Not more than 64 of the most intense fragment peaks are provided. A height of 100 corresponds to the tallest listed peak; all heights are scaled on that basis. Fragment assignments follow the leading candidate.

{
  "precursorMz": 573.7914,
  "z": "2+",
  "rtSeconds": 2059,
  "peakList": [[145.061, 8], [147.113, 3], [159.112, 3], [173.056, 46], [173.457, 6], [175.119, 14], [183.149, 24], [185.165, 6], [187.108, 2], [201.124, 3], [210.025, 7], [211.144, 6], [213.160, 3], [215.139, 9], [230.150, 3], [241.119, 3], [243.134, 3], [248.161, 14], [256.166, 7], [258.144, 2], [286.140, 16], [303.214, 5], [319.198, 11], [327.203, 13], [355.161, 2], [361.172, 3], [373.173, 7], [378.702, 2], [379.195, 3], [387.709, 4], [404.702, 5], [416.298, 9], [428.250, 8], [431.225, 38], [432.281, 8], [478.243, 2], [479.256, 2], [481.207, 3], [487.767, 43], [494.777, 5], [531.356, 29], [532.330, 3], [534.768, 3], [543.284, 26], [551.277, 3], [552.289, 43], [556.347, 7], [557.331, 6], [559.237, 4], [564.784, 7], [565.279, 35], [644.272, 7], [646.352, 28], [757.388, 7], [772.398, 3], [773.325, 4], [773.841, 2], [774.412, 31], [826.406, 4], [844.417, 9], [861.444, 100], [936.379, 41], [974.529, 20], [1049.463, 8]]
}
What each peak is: {"y1": 175.119, "y2": 303.214, "y3": 416.298, "y5": 646.352, "y6": 774.412, "y6(2+)": 387.709, "y7": 861.444, "y7(2+)": 431.225, "y8": 974.529, "y8(2+)": 487.767, "b1": 173.056, "b2": 286.140, "b3": 373.173, "y6-NH3": 757.388, "y6-H2O(2+)": 378.702, "y6-NH3(2+)": 379.195, "y7-NH3": 844.417, "y8-NH3(2+)": 479.256, "b3-H2O": 355.161, "a1": 145.061, "a2": 258.144, "parent-H2O(2+)": 564.784, "parent-NH3(2+)": 565.279, "int. IS": 201.124}
Interpretation: (+43.01)-EISQDDLKR (probable, 90%)
Elemental formula: C46H79N15O19; Precursor mass error: +0.5 ppm; Explained intensity: 56%; Bonds covered: 7 of 8; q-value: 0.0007; Taxon: Dehalococcoides mccartyi; Residues whose order the peaks leave open: none

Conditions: The specimen is from Dehalococcoides mccartyi CBDB1. Recorded for this sample: strain: CBDB1; material: cells; medium: carbonate-buffered synthetic medium with acetate, hydrogen and 1,2,3-trichlorobenzene. The digest was prepared with trypsin.